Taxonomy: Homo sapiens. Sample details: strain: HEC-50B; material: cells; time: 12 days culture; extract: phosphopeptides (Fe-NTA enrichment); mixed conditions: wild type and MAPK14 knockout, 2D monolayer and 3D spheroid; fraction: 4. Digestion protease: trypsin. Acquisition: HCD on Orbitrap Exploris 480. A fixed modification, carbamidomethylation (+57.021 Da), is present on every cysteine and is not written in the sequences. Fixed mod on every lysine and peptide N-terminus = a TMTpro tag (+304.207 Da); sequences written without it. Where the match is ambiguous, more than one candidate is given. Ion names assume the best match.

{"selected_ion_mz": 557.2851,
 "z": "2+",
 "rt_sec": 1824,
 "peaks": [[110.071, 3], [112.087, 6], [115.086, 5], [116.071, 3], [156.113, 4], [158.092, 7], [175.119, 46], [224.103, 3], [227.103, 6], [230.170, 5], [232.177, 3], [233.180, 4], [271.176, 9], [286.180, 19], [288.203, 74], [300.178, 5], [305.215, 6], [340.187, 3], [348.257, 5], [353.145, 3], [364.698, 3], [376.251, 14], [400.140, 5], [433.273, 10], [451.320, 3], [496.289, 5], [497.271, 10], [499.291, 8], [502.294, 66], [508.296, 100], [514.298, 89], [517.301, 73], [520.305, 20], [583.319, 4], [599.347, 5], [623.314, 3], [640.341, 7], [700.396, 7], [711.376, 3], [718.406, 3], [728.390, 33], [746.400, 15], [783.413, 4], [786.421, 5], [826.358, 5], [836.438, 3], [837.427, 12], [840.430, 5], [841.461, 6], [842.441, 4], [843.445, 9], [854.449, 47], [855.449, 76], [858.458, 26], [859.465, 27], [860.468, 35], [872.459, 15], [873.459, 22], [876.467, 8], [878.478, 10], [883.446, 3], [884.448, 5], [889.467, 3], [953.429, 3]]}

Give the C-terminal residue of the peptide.
R, arginine.

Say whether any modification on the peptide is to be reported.
Reportable modification: yes; phosphorylation on S3.

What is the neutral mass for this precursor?
1112.556 Da. Working: subtract the proton mass 1.00728 from the m/z, then multiply by 2.

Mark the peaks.
175.119	y1 +R
288.203	y2 +L
514.298	y4 +PE
376.251	b1 +A
433.273	b2 +G
158.092	y1-NH3
271.176	y2-NH3
496.289	y4-H2O
497.271	y4-NH3
583.319	y5-H3PO4
640.341	y6-H3PO4
502.294	b3-H3PO4
599.347	b4-H3PO4
728.390	b5-H3PO4
348.257	a1
508.296	p-H3PO4^2
227.103	int PE
340.187	int PEL
112.087	immonium R-NH3
305.215	tag ion

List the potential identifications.
AGS(+79.97)PELR
Assignment confidence: 0.98
Lower-ranked matches: none